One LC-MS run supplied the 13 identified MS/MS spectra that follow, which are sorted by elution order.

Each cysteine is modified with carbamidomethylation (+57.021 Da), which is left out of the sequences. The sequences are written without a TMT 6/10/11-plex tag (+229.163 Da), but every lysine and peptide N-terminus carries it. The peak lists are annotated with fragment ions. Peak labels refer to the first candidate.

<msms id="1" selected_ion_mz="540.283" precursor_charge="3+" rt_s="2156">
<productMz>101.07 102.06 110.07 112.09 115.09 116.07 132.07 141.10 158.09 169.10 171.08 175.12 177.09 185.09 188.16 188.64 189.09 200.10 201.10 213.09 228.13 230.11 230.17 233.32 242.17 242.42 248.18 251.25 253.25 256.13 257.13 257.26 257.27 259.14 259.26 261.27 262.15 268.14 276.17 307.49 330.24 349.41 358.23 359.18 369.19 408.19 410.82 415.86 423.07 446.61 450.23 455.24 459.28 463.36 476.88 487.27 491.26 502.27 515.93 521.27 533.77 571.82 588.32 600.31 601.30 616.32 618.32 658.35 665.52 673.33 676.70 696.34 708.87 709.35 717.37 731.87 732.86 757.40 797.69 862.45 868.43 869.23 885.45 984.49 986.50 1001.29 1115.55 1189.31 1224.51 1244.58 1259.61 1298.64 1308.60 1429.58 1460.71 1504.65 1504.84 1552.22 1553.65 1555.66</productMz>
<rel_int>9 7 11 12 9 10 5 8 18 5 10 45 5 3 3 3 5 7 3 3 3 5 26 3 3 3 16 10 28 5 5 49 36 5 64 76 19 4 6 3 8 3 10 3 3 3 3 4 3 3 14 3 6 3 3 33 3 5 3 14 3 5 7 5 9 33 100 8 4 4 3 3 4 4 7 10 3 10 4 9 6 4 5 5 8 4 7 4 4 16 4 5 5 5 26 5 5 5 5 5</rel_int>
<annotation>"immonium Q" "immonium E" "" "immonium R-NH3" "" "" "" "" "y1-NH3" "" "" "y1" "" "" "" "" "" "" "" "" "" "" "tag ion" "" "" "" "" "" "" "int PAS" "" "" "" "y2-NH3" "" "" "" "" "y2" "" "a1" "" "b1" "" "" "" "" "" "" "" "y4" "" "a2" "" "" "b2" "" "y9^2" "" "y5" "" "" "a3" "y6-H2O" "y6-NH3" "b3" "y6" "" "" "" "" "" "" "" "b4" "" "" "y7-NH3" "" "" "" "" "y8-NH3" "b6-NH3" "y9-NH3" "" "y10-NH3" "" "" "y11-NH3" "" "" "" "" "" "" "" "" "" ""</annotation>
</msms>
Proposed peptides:
  QEETQRPASSTR, 99%
Theoretical neutral mass: 1617.8274 Da

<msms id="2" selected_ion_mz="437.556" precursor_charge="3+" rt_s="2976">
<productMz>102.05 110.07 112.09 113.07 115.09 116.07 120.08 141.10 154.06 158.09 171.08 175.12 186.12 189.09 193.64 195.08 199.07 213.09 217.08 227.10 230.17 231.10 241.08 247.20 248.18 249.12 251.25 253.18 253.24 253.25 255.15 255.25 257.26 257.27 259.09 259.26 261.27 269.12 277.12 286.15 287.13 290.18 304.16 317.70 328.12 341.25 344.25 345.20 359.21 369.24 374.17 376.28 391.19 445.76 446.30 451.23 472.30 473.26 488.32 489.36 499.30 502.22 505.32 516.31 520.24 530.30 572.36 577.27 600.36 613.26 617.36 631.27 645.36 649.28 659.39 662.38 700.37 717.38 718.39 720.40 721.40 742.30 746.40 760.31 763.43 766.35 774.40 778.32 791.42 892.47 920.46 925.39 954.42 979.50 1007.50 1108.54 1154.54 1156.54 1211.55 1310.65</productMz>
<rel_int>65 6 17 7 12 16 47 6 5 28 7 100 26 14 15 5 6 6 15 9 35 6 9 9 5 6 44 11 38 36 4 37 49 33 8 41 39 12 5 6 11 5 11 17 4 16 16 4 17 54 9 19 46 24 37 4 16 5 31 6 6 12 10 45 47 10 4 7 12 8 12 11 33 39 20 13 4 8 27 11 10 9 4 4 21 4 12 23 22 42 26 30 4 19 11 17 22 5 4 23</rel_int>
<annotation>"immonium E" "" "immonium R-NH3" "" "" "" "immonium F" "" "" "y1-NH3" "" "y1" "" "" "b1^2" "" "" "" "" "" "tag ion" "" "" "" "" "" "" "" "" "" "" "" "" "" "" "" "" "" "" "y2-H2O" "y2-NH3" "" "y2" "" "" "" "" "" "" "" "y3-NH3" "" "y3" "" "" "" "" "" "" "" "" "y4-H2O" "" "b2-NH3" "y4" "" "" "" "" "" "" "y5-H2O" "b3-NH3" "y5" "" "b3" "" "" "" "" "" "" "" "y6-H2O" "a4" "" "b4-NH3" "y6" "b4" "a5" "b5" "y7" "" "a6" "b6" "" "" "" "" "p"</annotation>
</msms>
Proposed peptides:
  RFEEESER, 99%
Theoretical neutral mass: 1309.6465 Da

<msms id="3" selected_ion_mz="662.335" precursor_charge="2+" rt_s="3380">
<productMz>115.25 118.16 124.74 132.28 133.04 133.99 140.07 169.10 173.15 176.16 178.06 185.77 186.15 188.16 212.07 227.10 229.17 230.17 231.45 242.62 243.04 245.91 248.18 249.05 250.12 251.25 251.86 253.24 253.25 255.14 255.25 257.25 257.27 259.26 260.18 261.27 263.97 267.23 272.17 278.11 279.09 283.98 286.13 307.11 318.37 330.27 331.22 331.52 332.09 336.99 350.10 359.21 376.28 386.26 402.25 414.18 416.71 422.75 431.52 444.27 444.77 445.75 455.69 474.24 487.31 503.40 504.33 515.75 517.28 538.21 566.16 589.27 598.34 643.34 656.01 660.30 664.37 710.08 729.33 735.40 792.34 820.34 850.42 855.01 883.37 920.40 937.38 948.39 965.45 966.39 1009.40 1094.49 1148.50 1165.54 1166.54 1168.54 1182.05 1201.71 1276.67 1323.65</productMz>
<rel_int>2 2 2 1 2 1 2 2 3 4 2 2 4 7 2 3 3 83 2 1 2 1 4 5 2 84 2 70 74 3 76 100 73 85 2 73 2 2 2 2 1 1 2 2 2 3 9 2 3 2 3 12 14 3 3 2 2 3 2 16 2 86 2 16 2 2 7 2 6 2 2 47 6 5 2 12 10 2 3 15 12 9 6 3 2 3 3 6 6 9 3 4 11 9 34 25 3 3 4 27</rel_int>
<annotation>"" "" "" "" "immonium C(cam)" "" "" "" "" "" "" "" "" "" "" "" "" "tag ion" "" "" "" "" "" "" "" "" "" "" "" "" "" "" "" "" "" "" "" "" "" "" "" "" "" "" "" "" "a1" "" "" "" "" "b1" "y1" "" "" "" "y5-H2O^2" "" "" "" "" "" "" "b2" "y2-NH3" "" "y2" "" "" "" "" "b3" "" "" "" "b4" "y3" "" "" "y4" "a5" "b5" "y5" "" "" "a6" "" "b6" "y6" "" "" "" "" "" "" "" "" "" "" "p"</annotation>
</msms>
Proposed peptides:
  EDDACQK, 90%
Theoretical neutral mass: 1322.6542 Da

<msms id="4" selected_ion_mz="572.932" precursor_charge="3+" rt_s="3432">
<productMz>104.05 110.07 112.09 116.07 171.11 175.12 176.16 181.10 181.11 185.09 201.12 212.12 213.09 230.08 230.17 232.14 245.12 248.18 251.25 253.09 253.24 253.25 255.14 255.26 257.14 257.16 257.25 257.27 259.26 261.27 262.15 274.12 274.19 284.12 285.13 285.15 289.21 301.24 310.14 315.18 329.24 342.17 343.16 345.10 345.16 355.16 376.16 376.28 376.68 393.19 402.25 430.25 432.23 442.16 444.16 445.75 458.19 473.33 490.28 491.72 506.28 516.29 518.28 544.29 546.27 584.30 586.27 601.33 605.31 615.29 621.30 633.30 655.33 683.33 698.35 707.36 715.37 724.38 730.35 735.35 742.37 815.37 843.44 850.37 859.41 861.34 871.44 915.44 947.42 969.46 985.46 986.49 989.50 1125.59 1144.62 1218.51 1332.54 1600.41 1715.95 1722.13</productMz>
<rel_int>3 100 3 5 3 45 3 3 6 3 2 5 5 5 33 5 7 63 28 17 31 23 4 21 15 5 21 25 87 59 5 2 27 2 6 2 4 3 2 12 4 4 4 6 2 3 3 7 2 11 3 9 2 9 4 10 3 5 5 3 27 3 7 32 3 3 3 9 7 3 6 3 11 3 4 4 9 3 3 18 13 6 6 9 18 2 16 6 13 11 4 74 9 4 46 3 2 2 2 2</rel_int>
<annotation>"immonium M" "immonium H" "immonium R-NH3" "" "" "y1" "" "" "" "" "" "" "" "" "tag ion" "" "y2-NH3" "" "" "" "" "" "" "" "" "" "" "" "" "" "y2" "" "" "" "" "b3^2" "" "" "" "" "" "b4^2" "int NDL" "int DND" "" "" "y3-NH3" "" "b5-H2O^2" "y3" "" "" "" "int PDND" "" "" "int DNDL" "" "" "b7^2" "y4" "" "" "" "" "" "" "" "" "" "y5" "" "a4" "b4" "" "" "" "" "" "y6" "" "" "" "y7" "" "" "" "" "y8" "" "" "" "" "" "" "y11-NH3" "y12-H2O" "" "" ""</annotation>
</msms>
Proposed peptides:
  HDSNSPDNDLMSR, 99%
Theoretical neutral mass: 1715.7736 Da

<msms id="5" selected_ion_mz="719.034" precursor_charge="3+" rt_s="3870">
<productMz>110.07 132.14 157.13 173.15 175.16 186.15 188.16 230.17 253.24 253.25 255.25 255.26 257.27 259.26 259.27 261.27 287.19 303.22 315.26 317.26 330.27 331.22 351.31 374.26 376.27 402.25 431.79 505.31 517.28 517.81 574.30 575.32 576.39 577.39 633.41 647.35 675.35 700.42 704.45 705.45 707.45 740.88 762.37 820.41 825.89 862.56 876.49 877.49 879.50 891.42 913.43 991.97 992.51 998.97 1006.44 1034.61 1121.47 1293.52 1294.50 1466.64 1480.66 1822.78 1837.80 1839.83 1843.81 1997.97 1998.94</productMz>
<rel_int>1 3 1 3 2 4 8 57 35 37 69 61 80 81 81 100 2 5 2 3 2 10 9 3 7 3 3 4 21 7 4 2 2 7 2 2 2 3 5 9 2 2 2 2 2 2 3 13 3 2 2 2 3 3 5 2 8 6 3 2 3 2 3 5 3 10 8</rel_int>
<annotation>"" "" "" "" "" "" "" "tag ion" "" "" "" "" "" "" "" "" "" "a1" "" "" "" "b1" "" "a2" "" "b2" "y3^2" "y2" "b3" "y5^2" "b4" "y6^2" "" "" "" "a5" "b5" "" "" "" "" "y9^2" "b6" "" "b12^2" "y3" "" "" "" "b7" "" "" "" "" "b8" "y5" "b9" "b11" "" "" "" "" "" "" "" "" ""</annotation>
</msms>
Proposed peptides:
  TADGTSEDDGDKKE, 90%
Theoretical neutral mass: 2154.0897 Da

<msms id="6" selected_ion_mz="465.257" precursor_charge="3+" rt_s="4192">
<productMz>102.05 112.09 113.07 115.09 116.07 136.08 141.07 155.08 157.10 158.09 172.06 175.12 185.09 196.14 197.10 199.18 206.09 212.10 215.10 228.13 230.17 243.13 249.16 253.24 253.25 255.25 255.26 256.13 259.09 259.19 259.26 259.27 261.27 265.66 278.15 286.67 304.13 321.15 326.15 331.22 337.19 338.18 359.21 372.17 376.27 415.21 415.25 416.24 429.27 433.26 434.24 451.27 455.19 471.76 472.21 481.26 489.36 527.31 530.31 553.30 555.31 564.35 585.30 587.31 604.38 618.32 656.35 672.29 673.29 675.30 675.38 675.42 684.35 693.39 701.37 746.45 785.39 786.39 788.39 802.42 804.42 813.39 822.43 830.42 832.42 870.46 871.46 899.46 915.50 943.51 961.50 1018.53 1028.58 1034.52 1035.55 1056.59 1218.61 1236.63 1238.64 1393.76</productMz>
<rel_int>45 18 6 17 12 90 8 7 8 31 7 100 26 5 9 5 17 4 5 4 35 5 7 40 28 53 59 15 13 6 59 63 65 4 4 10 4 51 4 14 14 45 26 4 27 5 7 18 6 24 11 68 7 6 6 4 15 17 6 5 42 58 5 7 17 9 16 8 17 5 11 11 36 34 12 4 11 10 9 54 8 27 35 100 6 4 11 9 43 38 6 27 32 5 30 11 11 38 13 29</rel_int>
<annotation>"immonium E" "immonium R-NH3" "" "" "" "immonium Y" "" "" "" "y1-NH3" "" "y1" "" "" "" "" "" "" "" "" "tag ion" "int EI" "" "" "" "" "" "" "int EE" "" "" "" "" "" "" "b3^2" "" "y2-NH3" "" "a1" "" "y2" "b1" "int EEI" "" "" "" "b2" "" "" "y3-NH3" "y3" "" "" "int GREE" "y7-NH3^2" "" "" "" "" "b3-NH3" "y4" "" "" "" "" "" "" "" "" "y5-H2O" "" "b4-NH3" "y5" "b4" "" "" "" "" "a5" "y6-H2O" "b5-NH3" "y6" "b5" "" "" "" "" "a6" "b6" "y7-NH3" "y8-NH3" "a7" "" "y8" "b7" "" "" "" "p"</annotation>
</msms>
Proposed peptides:
  EGREEIIYR, 99%
Theoretical neutral mass: 1392.7564 Da

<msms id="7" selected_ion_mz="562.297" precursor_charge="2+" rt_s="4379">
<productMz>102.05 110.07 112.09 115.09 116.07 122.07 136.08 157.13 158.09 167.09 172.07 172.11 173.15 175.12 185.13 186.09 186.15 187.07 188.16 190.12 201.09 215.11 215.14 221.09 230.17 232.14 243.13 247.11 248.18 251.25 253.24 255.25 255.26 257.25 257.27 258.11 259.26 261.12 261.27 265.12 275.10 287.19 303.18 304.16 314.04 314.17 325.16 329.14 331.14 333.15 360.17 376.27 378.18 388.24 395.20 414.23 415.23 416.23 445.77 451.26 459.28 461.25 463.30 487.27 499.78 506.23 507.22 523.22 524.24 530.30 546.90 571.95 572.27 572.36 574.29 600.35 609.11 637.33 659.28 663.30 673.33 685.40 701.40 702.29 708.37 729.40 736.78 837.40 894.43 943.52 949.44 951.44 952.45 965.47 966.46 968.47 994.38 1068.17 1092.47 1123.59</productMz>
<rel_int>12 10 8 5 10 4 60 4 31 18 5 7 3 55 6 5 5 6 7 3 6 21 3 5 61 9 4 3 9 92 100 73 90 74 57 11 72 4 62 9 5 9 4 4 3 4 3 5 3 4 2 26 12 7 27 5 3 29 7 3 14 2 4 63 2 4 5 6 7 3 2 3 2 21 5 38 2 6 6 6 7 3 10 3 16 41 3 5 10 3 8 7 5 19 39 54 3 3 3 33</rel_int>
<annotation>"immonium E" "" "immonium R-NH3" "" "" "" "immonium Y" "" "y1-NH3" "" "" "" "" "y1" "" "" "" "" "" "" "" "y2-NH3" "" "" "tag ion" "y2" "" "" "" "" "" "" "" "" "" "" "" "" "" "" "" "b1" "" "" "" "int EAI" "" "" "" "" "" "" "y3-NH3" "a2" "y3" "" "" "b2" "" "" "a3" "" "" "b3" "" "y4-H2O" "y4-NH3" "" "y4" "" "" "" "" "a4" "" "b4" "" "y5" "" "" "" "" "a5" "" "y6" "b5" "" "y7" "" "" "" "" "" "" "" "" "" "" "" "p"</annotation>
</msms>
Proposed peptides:
  GEAIEYGR, 90%
Theoretical neutral mass: 1122.5872 Da

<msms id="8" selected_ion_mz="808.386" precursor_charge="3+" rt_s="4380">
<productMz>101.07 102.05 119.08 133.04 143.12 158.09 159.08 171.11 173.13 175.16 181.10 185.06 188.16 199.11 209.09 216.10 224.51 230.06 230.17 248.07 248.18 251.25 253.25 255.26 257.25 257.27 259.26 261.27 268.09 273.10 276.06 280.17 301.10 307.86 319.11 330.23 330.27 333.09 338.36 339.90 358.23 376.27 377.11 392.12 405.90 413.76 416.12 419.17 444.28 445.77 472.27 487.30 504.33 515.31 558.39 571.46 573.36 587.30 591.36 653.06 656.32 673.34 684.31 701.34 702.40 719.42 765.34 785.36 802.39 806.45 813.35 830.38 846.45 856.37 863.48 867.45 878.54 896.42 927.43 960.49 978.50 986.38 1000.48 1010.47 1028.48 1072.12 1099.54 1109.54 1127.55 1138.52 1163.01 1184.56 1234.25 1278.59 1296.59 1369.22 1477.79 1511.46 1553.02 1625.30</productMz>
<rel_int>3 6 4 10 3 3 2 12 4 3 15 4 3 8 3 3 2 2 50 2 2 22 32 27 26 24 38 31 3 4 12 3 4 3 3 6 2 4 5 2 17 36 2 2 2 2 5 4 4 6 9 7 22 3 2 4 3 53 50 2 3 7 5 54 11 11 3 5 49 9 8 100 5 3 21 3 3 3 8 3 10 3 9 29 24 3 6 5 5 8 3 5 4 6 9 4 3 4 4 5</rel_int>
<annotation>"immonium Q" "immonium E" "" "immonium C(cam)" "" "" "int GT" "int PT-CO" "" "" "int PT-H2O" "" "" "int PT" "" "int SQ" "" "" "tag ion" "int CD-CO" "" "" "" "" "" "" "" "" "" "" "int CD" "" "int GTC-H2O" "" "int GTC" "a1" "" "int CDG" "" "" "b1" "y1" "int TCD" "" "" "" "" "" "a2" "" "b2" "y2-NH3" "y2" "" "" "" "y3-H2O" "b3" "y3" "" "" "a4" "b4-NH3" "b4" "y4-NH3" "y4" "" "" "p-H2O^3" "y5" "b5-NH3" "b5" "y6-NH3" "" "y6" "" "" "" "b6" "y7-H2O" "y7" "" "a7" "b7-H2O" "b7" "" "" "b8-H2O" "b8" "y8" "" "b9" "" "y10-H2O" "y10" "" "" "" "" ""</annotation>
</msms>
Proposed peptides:
  QNDNEPTVGTCDGSQSQK, 99%
Theoretical neutral mass: 2422.1436 Da

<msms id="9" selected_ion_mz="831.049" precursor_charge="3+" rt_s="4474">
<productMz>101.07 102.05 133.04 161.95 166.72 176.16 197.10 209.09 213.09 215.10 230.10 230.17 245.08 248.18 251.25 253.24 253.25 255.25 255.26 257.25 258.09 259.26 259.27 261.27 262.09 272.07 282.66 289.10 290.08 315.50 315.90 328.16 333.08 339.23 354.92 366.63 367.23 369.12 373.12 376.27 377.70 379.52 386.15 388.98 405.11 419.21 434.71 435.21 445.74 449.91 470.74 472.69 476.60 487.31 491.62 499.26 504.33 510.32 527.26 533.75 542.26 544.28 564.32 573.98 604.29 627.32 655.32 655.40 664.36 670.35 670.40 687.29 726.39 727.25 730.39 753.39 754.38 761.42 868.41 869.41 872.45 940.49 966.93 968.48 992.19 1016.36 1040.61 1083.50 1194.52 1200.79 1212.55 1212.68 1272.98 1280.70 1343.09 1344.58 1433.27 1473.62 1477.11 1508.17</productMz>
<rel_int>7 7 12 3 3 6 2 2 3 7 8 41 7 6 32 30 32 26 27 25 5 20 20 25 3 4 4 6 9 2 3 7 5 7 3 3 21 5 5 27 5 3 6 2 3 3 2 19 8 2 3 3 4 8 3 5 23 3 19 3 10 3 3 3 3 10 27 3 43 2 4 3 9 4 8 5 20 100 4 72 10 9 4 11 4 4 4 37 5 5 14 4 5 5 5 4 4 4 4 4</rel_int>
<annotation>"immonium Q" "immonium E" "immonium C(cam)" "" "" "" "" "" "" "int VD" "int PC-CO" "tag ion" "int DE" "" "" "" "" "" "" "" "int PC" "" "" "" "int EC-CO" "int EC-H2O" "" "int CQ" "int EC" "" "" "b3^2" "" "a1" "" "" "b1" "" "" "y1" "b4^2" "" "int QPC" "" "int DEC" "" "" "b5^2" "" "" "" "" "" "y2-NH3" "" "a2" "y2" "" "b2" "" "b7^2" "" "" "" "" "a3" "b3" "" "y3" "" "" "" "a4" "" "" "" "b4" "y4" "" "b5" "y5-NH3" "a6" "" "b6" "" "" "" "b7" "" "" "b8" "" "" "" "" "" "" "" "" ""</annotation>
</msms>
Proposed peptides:
  HCQVDVDECETQPCQK, 99%
Theoretical neutral mass: 2490.1343 Da

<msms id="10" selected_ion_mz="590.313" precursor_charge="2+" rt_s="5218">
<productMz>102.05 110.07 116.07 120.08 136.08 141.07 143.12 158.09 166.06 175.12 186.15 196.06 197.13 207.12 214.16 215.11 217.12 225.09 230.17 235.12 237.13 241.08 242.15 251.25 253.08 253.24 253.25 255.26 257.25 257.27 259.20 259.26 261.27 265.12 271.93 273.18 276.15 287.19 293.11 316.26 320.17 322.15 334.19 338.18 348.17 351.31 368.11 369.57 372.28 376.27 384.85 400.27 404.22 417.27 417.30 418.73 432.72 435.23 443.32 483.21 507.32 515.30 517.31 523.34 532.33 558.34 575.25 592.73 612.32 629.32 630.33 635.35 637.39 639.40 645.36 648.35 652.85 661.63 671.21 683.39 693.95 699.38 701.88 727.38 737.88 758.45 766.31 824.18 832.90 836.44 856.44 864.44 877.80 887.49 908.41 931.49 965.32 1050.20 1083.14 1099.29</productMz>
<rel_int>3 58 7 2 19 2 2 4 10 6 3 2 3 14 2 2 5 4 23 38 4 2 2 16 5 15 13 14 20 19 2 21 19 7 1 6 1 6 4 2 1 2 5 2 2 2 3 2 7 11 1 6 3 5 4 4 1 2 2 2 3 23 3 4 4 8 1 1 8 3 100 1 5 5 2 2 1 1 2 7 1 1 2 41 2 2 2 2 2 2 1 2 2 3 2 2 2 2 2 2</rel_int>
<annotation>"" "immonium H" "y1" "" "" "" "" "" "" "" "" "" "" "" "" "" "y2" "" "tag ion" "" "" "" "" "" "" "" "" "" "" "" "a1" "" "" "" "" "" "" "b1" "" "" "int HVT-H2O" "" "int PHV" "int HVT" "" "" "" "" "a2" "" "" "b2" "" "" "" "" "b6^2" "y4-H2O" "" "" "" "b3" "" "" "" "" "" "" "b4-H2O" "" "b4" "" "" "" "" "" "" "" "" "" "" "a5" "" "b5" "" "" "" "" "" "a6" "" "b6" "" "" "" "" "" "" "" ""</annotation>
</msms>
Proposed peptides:
  GIDDPHVTP, 99%
Theoretical neutral mass: 1178.6134 Da

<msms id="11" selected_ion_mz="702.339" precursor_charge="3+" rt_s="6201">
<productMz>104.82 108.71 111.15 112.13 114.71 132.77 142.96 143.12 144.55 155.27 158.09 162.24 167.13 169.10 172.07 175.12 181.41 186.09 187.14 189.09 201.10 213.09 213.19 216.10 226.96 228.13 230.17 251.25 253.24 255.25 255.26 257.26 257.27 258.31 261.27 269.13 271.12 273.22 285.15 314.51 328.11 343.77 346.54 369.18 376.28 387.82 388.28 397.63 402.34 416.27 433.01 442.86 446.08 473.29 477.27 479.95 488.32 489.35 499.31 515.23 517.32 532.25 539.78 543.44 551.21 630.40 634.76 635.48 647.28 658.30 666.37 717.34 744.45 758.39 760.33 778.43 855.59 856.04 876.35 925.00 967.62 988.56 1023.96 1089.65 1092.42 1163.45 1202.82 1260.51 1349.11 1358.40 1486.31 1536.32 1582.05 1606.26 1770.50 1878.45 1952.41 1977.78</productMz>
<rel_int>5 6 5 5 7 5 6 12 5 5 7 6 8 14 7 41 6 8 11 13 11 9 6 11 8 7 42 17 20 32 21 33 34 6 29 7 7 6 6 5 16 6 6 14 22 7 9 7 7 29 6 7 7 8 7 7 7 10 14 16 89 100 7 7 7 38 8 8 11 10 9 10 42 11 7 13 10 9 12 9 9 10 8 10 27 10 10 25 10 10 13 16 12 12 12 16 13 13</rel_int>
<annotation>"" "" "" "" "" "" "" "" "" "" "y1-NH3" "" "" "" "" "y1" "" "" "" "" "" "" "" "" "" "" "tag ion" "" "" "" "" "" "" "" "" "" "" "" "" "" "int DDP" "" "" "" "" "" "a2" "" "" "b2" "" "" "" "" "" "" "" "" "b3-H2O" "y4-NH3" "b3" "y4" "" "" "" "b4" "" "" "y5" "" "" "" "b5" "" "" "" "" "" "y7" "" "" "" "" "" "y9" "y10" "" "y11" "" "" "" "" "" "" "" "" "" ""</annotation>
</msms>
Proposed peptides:
  SVTINTPASENDDPMER, 99%
Theoretical neutral mass: 2103.9946 Da

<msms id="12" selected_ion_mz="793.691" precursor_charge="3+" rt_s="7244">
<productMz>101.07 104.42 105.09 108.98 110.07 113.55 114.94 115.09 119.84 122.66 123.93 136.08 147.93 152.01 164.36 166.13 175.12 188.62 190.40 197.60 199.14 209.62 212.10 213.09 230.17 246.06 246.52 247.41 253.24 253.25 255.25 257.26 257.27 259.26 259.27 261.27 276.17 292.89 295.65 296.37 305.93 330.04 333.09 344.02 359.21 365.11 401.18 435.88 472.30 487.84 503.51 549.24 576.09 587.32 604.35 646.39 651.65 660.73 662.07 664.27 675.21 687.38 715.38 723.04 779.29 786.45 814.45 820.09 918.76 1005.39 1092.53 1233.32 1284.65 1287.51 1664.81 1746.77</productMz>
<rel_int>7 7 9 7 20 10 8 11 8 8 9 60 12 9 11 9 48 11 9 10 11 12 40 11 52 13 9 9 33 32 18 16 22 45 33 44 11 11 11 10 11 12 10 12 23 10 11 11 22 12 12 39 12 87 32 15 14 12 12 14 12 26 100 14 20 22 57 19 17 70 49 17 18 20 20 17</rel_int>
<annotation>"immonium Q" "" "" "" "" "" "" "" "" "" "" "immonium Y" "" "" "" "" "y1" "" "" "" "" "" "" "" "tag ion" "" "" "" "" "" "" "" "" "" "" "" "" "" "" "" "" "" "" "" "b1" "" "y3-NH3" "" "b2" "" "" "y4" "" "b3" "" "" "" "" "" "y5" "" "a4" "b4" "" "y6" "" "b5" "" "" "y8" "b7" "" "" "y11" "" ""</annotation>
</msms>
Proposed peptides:
  ELDQVYDPNAPEDDMNER, 99%
Theoretical neutral mass: 2378.0535 Da

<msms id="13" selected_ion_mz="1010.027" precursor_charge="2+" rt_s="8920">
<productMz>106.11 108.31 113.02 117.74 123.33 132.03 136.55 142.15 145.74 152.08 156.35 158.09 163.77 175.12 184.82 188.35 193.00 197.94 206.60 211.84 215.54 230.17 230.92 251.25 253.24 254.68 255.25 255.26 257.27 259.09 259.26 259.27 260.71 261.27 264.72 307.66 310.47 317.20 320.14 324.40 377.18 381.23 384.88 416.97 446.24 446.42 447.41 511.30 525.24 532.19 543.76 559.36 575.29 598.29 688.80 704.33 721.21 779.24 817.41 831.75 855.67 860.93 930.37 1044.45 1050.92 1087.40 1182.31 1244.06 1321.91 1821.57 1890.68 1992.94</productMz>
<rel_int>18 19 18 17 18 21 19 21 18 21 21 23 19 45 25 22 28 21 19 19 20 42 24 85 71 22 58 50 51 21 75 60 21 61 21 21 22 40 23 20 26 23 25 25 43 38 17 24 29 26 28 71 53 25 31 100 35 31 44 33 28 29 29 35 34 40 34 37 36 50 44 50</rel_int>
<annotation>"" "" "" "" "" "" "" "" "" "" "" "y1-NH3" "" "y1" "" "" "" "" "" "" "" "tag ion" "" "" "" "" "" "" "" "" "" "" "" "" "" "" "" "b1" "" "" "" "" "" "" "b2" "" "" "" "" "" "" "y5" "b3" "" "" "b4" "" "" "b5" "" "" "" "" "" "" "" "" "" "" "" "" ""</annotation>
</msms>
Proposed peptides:
  SEEEIATEAGVDLASLR, 90%
Theoretical neutral mass: 2018.0371 Da

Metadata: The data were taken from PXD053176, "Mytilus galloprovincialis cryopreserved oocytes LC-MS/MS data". Sampled organism(s): Mytilus galloprovincialis. Conditions of this sample: material: oocytes; multiplexed conditions: seawater control, DMSO 1.5 M, ethylene glycol 1.5 M, each cryoprotectant with flash freezing or monitored slow freezing; fraction: 1. The proteins had been digested by trypsin. Instrument: LTQ Orbitrap Elite.